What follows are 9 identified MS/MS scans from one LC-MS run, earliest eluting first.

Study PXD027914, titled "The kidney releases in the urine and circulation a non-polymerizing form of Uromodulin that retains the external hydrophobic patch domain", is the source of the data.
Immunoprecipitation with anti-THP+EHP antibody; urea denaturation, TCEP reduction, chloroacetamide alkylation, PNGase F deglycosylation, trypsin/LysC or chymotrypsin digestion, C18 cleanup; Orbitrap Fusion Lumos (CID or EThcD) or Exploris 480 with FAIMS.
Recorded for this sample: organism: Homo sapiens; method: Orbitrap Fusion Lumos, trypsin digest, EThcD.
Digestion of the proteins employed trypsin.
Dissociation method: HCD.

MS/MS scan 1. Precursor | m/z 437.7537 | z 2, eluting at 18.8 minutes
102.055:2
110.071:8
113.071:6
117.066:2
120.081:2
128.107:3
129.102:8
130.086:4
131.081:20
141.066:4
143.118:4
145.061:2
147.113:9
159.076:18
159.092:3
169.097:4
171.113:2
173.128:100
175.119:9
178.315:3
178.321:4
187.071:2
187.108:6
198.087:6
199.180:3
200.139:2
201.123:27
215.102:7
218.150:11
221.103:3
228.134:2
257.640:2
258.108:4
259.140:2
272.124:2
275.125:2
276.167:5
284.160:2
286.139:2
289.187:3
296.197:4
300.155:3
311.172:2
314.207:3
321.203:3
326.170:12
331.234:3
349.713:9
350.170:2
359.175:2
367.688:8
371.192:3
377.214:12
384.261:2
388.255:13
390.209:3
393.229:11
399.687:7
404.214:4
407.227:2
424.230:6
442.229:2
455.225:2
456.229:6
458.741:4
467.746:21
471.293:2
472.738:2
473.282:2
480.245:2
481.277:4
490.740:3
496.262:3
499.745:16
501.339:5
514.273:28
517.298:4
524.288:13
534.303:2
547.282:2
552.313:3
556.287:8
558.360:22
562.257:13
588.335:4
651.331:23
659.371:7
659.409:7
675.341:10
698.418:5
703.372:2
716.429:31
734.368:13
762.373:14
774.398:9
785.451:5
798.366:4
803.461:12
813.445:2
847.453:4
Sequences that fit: {"ASGTGLGLAK": "99%"}
Elemental formula: C37H67N11O13 | Cleavages seen: 9 of 9 | Precursor neutral mass: 873.493 Da
Peak labels:
y1-18	129.102
y1-17	130.086
a2	131.081
b2-18	141.066
y1	147.113
b2	159.076
b3-18	198.087
y2-18	200.139
y2-17	201.123
y2	218.150
GLG internal	228.134
y3-17	314.207
y7-18^2+	321.203
y3	331.234
y8-18^2+	349.713
y4	388.255
y9-18^2+	393.229
y5	501.339
y6	558.360
y7	659.409
y8-18	698.418
y8	716.429
y9-18	785.451
y9	803.461
Likely co-fragmented peptide: VDAALDAAK/2 at m/z 437.24, with b2 215.102, b3 286.139, y3 289.187, y4 404.214, y5 517.298, y6 588.335, y7 659.371, y8 774.398

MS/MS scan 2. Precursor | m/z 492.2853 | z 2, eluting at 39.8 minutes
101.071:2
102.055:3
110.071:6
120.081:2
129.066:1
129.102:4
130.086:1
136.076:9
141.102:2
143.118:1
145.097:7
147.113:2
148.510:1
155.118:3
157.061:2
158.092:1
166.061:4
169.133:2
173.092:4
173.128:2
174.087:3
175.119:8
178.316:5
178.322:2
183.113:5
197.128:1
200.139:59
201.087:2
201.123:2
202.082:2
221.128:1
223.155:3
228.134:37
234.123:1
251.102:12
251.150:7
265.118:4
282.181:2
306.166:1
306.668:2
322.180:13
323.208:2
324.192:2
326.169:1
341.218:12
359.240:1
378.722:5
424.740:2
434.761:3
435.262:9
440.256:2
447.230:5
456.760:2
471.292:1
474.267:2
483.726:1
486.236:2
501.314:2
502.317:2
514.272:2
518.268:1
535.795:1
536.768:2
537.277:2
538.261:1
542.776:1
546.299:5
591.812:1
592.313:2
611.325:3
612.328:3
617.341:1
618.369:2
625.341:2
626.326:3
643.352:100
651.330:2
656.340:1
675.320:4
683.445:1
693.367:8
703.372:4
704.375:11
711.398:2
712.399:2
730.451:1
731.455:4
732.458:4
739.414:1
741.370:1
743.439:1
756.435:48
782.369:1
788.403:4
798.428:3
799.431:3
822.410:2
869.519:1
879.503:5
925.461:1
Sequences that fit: {"NILPVNGTR": "99%"}
Elemental formula: C42H74N14O13 | Cleavages seen: 6 of 8 | Precursor neutral mass: 982.556 Da
Peak labels:
y1-17	158.092
PV-28 internal	169.133
y1	175.119
PV internal	197.128
a2	200.139
b2	228.134
y6^2+	322.180
b3-18	323.208
b3-17	324.192
b3	341.218
y7^2+	378.722
y8^2+	435.262
y4	447.230
y5	546.299
y6-18	625.341
y6-17	626.326
y6	643.352
y7-17	739.414
y7	756.435
y8	869.519

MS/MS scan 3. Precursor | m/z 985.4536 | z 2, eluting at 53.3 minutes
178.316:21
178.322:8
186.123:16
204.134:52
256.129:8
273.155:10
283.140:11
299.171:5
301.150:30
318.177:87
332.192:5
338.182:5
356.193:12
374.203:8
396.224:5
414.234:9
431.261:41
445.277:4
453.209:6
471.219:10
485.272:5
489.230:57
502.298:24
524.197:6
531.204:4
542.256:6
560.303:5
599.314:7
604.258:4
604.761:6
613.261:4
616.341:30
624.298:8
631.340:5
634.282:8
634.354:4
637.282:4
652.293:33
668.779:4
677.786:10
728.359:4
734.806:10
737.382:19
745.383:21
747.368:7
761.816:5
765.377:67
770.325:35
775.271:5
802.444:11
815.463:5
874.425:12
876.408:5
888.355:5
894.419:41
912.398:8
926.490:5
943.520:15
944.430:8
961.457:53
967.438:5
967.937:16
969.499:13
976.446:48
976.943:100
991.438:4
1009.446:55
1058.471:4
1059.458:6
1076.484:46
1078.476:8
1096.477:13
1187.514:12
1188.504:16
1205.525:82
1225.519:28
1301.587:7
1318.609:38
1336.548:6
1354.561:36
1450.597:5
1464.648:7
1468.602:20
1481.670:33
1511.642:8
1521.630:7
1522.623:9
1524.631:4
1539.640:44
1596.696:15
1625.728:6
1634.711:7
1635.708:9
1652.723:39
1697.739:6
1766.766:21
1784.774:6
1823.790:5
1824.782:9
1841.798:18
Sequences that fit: {"KGSTDYIEDSEENALNGK": "99%"}
Elemental formula: C81H128N22O35 | Cleavages seen: 17 of 17 | Precursor neutral mass: 1968.893 Da
Peak labels:
b2	186.123
y2	204.134
b3-17	256.129
b3	273.155
NAL internal	299.171
y3-17	301.150
y3	318.177
b4-18	356.193
b4	374.203
y4-17	414.234
y4	431.261
b5-18	471.219
y5-17	485.272
b5	489.230
y5	502.298
y6-17	599.314
b11-18^2+	604.258
b11-18^2+ iso1	604.761
b11^2+	613.261
y6	616.341
a6	624.298
b6-18	634.282
b6	652.293
b12-18^2+	668.779
b12^2+	677.786
y7-17	728.359
b13^2+	734.806
a7	737.382
y7	745.383
b7-18	747.368
b14-17^2+	761.816
b7	765.377
b14^2+	770.325
y8	874.425
b8-18	876.408
b8	894.419
b17^2+	912.398
y9-17	944.430
y9	961.457
precursor-18^2+	976.446
precursor-17^2+	976.943
b9-18	991.438
b9	1009.446
y10-18	1058.471
y10-17	1059.458
y10	1076.484
b10-18	1078.476
b10	1096.477
y11-18	1187.514
y11-17	1188.504
y11	1205.525
b11	1225.519
y12-17	1301.587
y12	1318.609
b12-18	1336.548
b12	1354.561
b13-18	1450.597
y13-17	1464.648
b13	1468.602
y13	1481.670
a14	1511.642
b14-18	1521.630
b14-17	1522.623
b14	1539.640
y14	1596.696
b15-18	1634.711
b15-17	1635.708
b15	1652.723
y15	1697.739
b16	1766.766
y16	1784.774
b17	1823.790
y17-17	1824.782
y17	1841.798

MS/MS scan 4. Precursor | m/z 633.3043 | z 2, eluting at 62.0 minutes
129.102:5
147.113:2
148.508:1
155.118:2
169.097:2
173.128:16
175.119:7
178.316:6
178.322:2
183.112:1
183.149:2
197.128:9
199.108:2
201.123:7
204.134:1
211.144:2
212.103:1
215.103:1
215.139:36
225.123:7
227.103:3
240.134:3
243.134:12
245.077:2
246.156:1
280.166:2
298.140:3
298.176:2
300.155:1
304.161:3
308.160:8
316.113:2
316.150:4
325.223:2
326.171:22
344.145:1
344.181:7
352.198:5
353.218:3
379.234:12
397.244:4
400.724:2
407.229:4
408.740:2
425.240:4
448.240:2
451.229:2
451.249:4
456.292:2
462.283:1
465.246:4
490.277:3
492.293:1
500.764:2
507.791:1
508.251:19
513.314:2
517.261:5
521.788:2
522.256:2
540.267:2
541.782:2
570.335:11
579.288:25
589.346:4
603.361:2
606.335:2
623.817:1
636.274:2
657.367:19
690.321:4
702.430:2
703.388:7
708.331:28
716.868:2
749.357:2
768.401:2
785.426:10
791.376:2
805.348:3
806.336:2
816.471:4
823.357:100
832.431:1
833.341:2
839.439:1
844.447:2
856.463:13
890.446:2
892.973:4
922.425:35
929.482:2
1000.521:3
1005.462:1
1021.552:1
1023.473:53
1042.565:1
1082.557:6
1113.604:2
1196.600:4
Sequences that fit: {"ELTVDEAGFER": "99%"}
Elemental formula: C54H84N14O21 | Cleavages seen: 9 of 10 | Precursor neutral mass: 1264.594 Da
Peak labels:
TV-28 internal	173.128
y1	175.119
TV-18 internal	183.112
TV internal	201.123
VD internal	215.103
a2	215.139
b2-18	225.123
b2	243.134
DE internal	245.077
TVD-18 internal	298.140
y2	304.161
DEA internal	316.113
TVD internal	316.150
b3-18	326.171
VDE internal	344.145
b3	344.181
b4-18	425.240
y3	451.229
y4	508.251
b5-18	540.267
y5	579.288
y6-18	690.321
y6	708.331
y7-18	805.348
y7-17	806.336
y7	823.357
y8	922.425
y9-18	1005.462
y9	1023.473

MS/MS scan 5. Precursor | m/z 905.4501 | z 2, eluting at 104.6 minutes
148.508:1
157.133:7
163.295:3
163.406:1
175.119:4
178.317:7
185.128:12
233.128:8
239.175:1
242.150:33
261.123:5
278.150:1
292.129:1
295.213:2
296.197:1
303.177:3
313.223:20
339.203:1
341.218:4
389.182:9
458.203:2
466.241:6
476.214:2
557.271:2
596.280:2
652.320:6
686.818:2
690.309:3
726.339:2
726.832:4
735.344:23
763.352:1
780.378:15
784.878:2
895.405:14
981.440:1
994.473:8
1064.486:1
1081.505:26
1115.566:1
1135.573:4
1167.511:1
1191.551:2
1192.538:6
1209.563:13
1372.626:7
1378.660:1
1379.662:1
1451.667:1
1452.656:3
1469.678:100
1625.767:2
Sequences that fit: {"ALGVPYQSVDQWYQR": "99%"}
Elemental formula: C83H120N22O24 | Cleavages seen: 13 of 14 | Precursor neutral mass: 1808.886 Da
Peak labels:
a2	157.133
y1	175.119
b2	185.128
PY-28 internal	233.128
b3	242.150
PY internal	261.123
YQ internal	292.129
y2	303.177
a4	313.223
b4	341.218
PYQ internal	389.182
y3	466.241
PYQS internal	476.214
y9-18^2+	596.280
y4	652.320
y10^2+	686.818
PYQSVD internal	690.309
y11-18^2+	726.339
y11-17^2+	726.832
y11^2+	735.344
y5-17	763.352
y5	780.378
y12^2+	784.878
y6	895.405
y7	994.473
y8-17	1064.486
y8	1081.505
y9-18	1191.551
y9-17	1192.538
y9	1209.563
y10	1372.626
y11-18	1451.667
y11-17	1452.656
y11	1469.678
y13	1625.767

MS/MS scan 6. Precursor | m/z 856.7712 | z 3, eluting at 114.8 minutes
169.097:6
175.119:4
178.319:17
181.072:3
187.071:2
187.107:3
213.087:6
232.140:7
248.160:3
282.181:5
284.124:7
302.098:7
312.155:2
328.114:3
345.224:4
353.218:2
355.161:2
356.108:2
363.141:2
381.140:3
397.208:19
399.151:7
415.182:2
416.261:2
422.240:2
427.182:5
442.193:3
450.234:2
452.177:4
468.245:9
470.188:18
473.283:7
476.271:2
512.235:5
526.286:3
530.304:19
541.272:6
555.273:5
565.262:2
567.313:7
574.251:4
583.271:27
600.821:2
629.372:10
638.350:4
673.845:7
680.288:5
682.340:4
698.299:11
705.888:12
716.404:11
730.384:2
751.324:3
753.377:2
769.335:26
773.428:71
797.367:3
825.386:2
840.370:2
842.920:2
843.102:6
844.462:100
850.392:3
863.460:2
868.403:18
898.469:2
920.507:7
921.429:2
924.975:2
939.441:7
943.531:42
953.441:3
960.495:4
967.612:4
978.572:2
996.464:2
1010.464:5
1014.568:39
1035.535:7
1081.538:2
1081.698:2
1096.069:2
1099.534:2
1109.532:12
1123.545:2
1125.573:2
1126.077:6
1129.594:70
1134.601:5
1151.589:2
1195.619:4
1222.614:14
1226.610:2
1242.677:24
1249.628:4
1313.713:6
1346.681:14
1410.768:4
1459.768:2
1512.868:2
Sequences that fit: {"VSGQSTQHQGVLPDVDFPSIIDTK": "99%"}
Elemental formula: C112H178N30O39 | Cleavages seen: 12 of 23 | Precursor neutral mass: 2567.292 Da
Peak labels:
b2-18	169.097
b2	187.107
y2	248.160
PDV internal	312.155
b4-17	355.161
PDVD internal	427.182
b5-17	442.193
y4	476.271
PSIID internal	526.286
b11^2+	555.273
PDVDF internal	574.251
y12^2+	673.845
y13^2+	730.384
b8	825.386
y16-18^2+	863.460
y8	920.507
b9	953.441
b10	1010.464
y9	1035.535
a11	1081.538
b11	1109.532
y10	1134.601
b12	1222.614
y23-17^2+	1226.610
y11	1249.628
y12	1346.681
y13	1459.768

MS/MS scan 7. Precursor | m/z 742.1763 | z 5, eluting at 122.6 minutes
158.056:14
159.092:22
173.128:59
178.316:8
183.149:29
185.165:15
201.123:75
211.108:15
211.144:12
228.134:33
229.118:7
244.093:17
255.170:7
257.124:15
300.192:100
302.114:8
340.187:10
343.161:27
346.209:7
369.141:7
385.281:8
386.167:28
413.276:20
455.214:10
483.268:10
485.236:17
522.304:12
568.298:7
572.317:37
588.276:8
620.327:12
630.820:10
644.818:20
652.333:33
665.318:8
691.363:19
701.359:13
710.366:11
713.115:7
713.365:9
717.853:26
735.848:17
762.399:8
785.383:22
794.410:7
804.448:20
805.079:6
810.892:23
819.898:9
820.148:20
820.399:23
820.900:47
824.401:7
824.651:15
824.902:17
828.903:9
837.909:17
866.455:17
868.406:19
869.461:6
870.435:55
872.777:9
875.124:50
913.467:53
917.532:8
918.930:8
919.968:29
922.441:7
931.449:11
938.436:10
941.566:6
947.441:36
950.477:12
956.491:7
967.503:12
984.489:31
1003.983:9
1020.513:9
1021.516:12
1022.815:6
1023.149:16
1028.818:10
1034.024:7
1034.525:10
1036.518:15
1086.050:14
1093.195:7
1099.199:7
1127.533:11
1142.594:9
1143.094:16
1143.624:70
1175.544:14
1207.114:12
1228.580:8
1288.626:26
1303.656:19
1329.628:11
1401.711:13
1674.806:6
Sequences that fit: {"TVVIPIGSNEQHGPTGLLGTDWMC[Carbamidomethyl]PEIIAHHAQK": "99%"}
Elemental formula: C163H256N46O49S2 | Cleavages seen: 19 of 33 | Precursor neutral mass: 3705.845 Da
Peak labels:
imm(W)	159.092
a2	173.128
b2	201.123
b3	300.192
PEI internal	340.187
y3	346.209
a4	385.281
b4	413.276
y4	483.268
y10^2+	572.317
y5	620.327
y11^2+	652.333
y6	691.363
y12^2+	717.853
b16^2+	794.410
y7	804.448
y13^2+	810.892
y14^2+	868.406
y8	917.532
y15^2+	918.930
y16-18^2+	938.436
y16^2+	947.441
y17^2+	1003.983
y28^3+	1028.818
y10	1143.624
y11	1303.656

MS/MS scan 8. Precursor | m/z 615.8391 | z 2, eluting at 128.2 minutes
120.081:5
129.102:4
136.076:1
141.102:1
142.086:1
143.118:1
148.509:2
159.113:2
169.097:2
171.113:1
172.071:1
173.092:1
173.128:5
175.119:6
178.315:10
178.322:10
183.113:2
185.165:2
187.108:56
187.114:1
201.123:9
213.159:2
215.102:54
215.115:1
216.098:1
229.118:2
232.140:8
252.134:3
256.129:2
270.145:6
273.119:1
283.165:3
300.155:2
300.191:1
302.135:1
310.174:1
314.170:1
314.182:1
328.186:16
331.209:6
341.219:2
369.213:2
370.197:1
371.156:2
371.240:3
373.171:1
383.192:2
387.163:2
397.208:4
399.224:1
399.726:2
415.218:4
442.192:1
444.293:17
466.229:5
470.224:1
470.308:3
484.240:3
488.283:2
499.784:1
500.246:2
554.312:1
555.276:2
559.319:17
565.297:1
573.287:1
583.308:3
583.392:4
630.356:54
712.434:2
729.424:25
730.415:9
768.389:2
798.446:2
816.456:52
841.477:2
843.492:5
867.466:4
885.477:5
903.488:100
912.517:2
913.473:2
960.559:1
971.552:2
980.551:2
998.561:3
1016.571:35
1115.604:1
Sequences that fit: {"DVLSSVADIVGR": "99%"}
Elemental formula: C52H91N15O19 | Cleavages seen: 10 of 11 | Precursor neutral mass: 1229.664 Da
Peak labels:
VA-28 internal	143.118
VA internal	171.113
LS-28 internal	173.128
y1	175.119
LS-18 internal	183.113
VL-28 internal	185.165
a2	187.108
LS internal	201.123
VL internal	213.159
b2	215.102
y2-17	215.115
DI internal	229.118
y2	232.140
ADI internal	300.155
a3	300.191
b3-18	310.174
y3-17	314.182
b3	328.186
y3	331.209
SVAD internal	373.171
b4-18	397.208
VADI internal	399.224
y8-18^2+	399.726
b4	415.218
y4	444.293
b5-18	484.240
y10-18^2+	499.784
y5	559.319
b6-18	583.308
y6	630.356
y7	729.424
y8-18	798.446
y8	816.456
y9-18	885.477
y9	903.488
y10-18	998.561
y10	1016.571

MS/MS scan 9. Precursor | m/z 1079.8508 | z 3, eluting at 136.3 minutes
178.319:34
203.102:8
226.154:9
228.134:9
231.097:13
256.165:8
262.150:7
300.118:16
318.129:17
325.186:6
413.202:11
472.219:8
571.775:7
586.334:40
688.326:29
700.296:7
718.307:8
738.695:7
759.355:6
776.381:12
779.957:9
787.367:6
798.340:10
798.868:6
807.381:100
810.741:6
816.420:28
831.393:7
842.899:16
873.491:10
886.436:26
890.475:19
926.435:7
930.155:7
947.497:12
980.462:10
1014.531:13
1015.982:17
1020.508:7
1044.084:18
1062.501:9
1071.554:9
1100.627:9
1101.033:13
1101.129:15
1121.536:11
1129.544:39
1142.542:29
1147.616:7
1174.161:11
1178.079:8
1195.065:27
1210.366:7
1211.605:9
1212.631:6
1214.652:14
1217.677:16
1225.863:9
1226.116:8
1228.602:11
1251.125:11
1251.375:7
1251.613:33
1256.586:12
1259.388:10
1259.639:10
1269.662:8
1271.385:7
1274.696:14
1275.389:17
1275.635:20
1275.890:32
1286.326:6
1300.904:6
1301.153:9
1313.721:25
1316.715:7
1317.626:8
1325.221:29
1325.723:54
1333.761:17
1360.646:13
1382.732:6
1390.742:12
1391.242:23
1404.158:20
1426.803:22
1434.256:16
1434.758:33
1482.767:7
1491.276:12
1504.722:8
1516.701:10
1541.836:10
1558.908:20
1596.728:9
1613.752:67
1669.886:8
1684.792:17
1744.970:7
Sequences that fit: {"TESLSSMLMGGIAFQAPPYNPNDKPAEESR": "99%"}
Elemental formula: C139H217N37O48S2 | Cleavages seen: 17 of 29 | Precursor neutral mass: 3236.531 Da
Peak labels:
a2	203.102
GGI internal	228.134
b2	231.097
y2	262.150
b3-18	300.118
b3	318.129
b4-18	413.202
PPYN internal	472.219
y10^2+	571.775
y6	688.326
b7-18	718.307
y14-17^2+	798.868
y14^2+	807.381
y7	816.420
b8-18	831.393
y15^2+	842.899
y18^2+	1015.982
y20^2+	1101.033
y21^2+	1129.544
y10	1142.542
y22^2+	1195.065
y23^2+	1251.613
y11	1256.586
y25^2+	1360.646
y26^2+	1404.158
y13	1516.701
y14-17	1596.728
y14	1613.752
y15	1684.792
Likely co-fragmented peptide: AALNSMTNSFITQLGEPKPTVLSLHPGWVK/3 at m/z 1079.58, with b3 256.165, y5 586.334, y12 1333.761, y14 1558.908, y16 1744.970